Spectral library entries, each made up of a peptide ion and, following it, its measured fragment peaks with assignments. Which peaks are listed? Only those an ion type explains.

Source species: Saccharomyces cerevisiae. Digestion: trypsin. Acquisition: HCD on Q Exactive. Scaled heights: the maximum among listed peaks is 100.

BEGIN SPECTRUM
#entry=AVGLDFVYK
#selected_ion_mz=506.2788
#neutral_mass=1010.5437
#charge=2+
72.081 44 "imm(V)"
84.081 6 "imm(K-NH3)"
86.097 49 "imm(L/I)"
120.081 22 "imm(F)"
129.102 4 "y1-H2O"
136.075 25 "imm(Y)"
143.118 100 "a2"
147.112 7 "y1"
171.112 30 "b2"
310.175 16 "y2"
671.333 5 "y5"
784.415 5 "y6"
841.446 36 "y7"
END SPECTRUM
Probability correct: 99%